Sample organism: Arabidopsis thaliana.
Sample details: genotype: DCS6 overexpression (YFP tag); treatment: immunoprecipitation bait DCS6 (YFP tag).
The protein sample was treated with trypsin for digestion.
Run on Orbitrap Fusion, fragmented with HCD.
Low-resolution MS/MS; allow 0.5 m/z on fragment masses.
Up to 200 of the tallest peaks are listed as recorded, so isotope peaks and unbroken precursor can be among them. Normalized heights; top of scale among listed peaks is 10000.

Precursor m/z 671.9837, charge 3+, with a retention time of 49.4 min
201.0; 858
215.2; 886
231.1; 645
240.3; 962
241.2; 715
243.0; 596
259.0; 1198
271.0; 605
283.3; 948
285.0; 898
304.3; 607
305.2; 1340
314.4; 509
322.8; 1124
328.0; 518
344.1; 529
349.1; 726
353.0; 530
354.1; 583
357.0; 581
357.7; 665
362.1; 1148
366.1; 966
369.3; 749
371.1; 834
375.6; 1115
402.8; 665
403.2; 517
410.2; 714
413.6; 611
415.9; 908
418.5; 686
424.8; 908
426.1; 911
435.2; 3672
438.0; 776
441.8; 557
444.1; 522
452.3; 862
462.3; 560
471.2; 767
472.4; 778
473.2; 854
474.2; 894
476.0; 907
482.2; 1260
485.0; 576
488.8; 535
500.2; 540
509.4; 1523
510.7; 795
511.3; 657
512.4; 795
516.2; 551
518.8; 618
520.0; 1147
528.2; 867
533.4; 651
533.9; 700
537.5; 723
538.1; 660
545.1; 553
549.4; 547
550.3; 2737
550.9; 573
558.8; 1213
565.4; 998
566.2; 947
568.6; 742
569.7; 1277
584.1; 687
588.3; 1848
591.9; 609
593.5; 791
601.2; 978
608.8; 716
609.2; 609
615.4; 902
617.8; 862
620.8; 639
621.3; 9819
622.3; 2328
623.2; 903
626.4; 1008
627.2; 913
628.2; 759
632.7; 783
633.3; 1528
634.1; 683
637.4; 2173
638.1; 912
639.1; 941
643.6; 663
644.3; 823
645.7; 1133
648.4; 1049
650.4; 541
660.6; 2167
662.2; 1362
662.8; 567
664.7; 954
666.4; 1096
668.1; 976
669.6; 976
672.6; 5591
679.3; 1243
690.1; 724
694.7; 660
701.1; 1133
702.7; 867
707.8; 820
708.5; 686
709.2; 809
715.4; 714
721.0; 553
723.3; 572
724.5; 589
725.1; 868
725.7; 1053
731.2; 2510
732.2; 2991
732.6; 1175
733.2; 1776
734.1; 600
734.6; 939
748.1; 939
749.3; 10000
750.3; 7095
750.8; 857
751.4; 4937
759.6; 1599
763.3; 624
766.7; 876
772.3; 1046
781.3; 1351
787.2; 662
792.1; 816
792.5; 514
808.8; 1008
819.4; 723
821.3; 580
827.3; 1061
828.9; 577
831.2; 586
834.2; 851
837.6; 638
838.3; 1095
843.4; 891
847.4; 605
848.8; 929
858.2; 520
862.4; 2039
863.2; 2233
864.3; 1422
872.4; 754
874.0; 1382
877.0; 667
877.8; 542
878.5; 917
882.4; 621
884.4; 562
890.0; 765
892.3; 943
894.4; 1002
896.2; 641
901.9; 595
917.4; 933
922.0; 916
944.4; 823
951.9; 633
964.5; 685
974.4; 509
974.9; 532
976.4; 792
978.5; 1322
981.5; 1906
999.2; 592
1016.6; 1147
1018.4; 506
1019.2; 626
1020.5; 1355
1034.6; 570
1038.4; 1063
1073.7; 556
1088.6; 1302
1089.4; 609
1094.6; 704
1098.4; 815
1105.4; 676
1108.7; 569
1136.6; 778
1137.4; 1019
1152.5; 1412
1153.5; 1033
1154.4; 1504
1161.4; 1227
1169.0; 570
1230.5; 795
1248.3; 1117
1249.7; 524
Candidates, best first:
1) KFM[Oxidation]DVISGSGNIQADMER [99%]
Formula: C83H136N24O30S2
Calculated mass: 2012.9296 Da
Mass error: -0.1 ppm
Bond coverage: 10 of 17
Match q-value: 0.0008
Taxon: Arabidopsis thaliana
Residues the ladder does not order: K1-D4, I6-G8, M16-R18
What each peak is: y3 435.2, b4 538.1, y4 550.3, y5 621.3, y5 iso1 622.3, b5 637.4, y6 749.3, b7-H2O 819.4, y7 862.4, b8 894.4, y8 976.4, b9 981.5, b10-H2O 1020.5, b10 1038.4, b11 1152.5, b11 iso1 1153.5